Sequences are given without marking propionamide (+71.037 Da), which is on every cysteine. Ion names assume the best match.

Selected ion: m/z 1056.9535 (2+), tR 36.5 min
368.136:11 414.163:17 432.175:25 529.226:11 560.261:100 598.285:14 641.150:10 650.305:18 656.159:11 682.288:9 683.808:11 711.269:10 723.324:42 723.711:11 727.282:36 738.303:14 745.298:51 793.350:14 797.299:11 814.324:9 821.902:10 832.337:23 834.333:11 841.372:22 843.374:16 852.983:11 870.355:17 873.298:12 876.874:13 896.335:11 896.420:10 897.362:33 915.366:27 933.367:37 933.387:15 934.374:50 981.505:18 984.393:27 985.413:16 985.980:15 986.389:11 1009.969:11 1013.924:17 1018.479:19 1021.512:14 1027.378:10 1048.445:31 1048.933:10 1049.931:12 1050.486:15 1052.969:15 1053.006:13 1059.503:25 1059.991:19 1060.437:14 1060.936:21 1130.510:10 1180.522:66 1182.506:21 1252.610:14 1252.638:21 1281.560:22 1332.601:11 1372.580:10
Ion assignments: {"560.261": "y4", "723.324": "y5", "897.362": "y6", "984.393": "y7", "1180.522": "y9", "1281.560": "y10", "841.372": "y14²⁺", "432.175": "b4", "529.226": "b5", "745.298": "b7", "832.337": "b8", "933.387": "b9", "414.163": "b4-H2O", "727.282": "b7-H2O", "814.324": "b8-H2O", "915.366": "b9-H2O", "1372.580": "b13-H2O", "1048.445": "precursor-NH3²⁺"}
Possible identities:
  TDTNPSESTPVSCYPCNR, probability 0.99
Chemical formula: C85H133N25O34S2
Mass error: +1.7 ppm
Backbone bonds with an ion: 9 of 17
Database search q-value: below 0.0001
Protein match: GRB2-associated and regulator of MAPK protein 1 (GAREM1, Q9H706)
Species: Homo sapiens

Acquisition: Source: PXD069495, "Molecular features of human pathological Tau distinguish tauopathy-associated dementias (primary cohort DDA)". Derived from Homo sapiens. Conditions of this sample: material: cerebral cortex; clinical group: chronic traumatic encephalopathy; extract: sarkosyl-insoluble fraction. Proteolysis was carried out with trypsin. MS used: timsTOF Pro.